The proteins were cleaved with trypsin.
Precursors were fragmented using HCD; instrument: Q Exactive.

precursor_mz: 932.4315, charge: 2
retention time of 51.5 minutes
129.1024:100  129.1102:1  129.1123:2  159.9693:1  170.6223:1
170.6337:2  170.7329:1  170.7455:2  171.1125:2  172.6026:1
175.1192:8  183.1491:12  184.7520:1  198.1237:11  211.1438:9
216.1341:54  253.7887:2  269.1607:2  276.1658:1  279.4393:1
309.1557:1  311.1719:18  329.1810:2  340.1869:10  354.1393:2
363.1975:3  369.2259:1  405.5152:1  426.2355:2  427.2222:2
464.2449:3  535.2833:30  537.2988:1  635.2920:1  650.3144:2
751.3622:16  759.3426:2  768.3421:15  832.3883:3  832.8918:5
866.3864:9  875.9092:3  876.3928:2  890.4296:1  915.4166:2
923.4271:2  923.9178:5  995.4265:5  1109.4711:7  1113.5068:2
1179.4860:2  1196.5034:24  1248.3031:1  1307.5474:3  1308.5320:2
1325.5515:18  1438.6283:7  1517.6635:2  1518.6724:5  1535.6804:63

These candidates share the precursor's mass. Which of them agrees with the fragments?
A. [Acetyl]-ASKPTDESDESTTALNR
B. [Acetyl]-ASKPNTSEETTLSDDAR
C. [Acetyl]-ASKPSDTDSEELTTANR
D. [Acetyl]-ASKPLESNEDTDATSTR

It is D, [Acetyl]-ASKPLESNEDTDATSTR. b and y ions matched in the spectrum: 8 for A, 8 for B, 8 for C and 20 for D.

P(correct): 99%
Interpreted peaks: immonium R (129.1123), y1 (175.1192), internal-PL-CO (183.1491), internal-SK-H2O (198.1237), internal-PL (211.1438), internal-SK (216.1341), y2 (276.1658), b3-H2O (311.1719), b3 (329.1810), internal-PLE (340.1869), y3 (363.1975), b4 (426.2355), internal-PLES (427.2222), y4 (464.2449), y5 (535.2833), y6 (650.3144), y7 (751.3622), y14-H2O++ (759.3426), y14++ (768.3421), y15++ (832.3883), y15++ iso1 (832.8918), y8 (866.3864), y16++ (875.9092), p-H2O++ (923.4271), p-NH3++ (923.9178), y9 (995.4265), y10 (1109.4711), b10 (1113.5068), y11-NH3 (1179.4860), y11 (1196.5034), y12-H2O (1307.5474), y12-NH3 (1308.5320), y12 (1325.5515), y13 (1438.6283), y14-H2O (1517.6635), y14-NH3 (1518.6724), y14 (1535.6804)